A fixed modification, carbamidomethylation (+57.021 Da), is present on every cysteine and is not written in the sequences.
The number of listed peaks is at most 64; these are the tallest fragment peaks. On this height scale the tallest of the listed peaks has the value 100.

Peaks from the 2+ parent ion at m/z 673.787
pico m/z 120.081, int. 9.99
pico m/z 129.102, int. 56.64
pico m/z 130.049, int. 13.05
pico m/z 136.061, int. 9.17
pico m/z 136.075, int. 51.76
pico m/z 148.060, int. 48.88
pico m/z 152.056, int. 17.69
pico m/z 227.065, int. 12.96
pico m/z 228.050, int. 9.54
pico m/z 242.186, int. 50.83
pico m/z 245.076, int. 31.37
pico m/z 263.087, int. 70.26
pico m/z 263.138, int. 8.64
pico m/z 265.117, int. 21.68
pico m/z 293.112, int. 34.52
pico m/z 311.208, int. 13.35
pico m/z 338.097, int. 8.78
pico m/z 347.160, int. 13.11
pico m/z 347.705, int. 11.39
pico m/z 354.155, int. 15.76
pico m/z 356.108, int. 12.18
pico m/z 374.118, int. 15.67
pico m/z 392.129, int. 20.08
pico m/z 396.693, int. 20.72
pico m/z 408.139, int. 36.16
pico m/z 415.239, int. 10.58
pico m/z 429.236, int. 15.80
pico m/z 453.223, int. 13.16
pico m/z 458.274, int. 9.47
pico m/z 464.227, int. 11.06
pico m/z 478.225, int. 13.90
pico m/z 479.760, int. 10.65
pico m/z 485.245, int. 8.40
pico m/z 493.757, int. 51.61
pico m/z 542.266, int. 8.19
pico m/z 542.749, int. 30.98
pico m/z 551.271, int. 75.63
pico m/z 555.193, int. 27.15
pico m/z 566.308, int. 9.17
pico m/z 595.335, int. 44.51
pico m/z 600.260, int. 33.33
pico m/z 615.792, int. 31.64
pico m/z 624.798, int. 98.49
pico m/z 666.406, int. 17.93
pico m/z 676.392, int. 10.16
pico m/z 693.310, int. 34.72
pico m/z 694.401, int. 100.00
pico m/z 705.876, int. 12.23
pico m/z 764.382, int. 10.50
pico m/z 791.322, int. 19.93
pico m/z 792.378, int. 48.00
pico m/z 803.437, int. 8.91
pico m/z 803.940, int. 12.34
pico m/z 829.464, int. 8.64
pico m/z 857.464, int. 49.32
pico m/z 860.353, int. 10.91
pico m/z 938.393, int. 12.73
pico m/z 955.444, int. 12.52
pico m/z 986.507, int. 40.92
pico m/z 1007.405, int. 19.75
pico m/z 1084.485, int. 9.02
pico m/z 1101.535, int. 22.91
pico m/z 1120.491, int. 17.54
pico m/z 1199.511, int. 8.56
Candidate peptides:
  KLS[Phospho]FHVYEDE (confident)
Modifications: phosphorylation on S3 | Chemical formula: C58H84N13O22P | Calculated mass: 1345.5591 Da
Peaks accounted for: 120.081: immonium F, 130.049: y1-H2O+, 136.075: immonium Y, 148.060: y1+, 242.186: b2+, 245.076: y2-H2O+, 263.087: y2+, 263.138: internal VY, 265.117: internal YE-CO, 293.112: internal YE, 311.208: b3-H3PO4+, 347.160: b5++, 347.705: b6-H3PO4++, 374.118: y3-H2O+, 392.129: y3+, 396.693: b6++, 408.139: internal YED, 429.236: b7-H3PO4++, 458.274: b4-H3PO4+, 478.225: b7++, 493.757: b8-H3PO4++, 542.749: b8++, 551.271: b9-H3PO4++, 555.193: y4+, 595.335: b5-H3PO4+, 600.260: b9++, 624.798: prec-H3PO4++, 693.310: b5+, 694.401: b6-H3PO4+, 764.382: a6+, 791.322: y6+, 792.378: b6+, 857.464: b7-H3PO4+, 938.393: y7+, 955.444: b7+, 986.507: b8-H3PO4+, 1007.405: y8-H3PO4+, 1084.485: b8+, 1101.535: b9-H3PO4+, 1120.491: y9-H3PO4+, 1199.511: b9+

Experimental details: The study's record names Saccharomyces cerevisiae and Homo sapiens. Sample details: extract: phosphopeptides (Fe(III)-IMAC enrichment). Tandem mass spectra were obtained on Orbitrap Fusion Lumos.